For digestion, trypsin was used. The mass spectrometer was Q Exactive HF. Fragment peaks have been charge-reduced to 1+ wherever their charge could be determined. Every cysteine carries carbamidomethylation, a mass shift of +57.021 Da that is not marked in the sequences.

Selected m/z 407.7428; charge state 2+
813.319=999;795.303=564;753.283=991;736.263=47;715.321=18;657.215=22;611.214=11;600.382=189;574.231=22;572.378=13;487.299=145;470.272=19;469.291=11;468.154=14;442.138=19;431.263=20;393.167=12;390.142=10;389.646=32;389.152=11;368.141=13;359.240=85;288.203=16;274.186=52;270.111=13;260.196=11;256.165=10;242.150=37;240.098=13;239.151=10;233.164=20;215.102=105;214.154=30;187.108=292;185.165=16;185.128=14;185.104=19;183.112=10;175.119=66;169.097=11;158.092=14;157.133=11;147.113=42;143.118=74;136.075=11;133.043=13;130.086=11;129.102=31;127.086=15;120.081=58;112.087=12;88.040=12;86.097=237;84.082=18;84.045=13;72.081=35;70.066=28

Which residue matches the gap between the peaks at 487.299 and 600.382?
Spacing 113.083 -> leucine or isoleucine (L/I), residue mass 113.084.

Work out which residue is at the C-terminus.
The residue is arginine (R).

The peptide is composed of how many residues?
Residue count: 7.

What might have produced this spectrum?
DVIQALR
Assignment confidence: very high
Other contenders: n/a

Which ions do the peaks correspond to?
y1: 175.12
y2: 288.20
y3: 359.24
y4: 487.30
y5: 600.38
b2: 215.10
y1-NH3: 158.09
y4-H2O: 469.29
y4-NH3: 470.27
a1: 88.04
a2: 187.11
imm(V): 72.08
imm(Q-NH3): 84.05
imm(L/I): 86.10
imm(R-NH3): 112.09